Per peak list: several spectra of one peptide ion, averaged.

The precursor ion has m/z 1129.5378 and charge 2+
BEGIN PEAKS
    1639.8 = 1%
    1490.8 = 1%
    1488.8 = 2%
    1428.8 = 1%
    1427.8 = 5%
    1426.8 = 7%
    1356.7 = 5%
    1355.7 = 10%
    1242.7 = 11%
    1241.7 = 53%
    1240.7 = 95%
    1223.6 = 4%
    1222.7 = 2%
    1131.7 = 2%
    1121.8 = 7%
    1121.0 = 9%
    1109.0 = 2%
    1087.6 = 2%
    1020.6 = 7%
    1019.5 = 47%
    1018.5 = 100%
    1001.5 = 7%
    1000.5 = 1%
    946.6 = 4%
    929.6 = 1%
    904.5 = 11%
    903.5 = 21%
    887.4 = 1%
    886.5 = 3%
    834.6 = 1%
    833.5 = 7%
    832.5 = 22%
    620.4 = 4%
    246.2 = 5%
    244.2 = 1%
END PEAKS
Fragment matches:
mz,ion
244.2,b2
246.2,y2
620.4,b6
832.5,y7
833.5,y7 M+1
886.5,b9-NH3
887.4,b9-NH3 M+1
903.5,b9
904.5,b9 M+1
1000.5,b10-H2O
1001.5,b10-NH3
1018.5,b10
1019.5,b10 M+1
1222.7,y11-H2O
1223.6,y11-NH3
1240.7,y11
1241.7,y11 M+1
1355.7,y12
1356.7,y12 M+1
1426.8,b14
1427.8,b14 M+1
Leading candidate: RSGTAFPADDPPVDVQTEEAR (0.90)
Mods: none; Formula: C95H148N28O36; Calculated mass: 2257.0611 Da; Order not shown by the fragments: R1-S2, G3-F6, P7-D9, P11-D14, V15-E19, A20-R21

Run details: The origin of the sample is Zea mays. Acquired with HCD fragmentation. Low-resolution MS/MS; allow 0.5 m/z on fragment masses.